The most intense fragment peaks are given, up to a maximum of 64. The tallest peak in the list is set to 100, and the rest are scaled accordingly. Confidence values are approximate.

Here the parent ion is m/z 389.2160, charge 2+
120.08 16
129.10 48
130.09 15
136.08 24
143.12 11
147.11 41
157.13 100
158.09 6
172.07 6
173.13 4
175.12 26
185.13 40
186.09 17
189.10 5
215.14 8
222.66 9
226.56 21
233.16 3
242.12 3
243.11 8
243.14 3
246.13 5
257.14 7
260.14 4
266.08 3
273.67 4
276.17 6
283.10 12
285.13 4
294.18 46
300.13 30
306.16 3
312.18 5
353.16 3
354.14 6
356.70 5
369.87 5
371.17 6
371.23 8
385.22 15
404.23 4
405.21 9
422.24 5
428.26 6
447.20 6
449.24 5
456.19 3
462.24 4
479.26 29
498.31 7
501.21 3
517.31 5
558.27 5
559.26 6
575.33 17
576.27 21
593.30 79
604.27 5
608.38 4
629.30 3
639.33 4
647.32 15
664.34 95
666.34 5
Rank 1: LANGQFK (confident)
Mods: none | Theoretical neutral mass: 776.4181 Da | Backbone bonds with an ion: 6 of 6 | Protein: Reverse gyrase (rgy, A0ABX5QV74) | Taxon: Fervidobacterium changbaicum | Measured neutral mass: 776.417 Da | Order not shown by the fragments: none
Peaks accounted for:
  147.11 y1 +K
  294.18 y2 +F
  422.24 y3 +Q
  479.26 y4 +G
  593.30 y5 +N
  664.34 y6 +A
  185.13 b2 +LA
  129.10 y1-H2O
  130.09 y1-NH3
  404.23 y3-H2O
  405.21 y3-NH3
  462.24 y4-NH3
  576.27 y5-NH3
  647.32 y6-NH3
  157.13 a2
  158.09 internal AN-CO
  172.07 internal NG
  186.09 internal AN
  243.11 internal ANG
  300.13 internal NGQ
  371.17 internal ANGQ
  447.20 internal NGQF
  120.08 imm F

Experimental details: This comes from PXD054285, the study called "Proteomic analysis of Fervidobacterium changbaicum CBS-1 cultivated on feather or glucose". This sample is of Fervidobacterium changbaicum origin. Sample conditions: strain: CBS-1; genome: CP026721. Cleaved with trypsin. MS used: Orbitrap Exploris 480.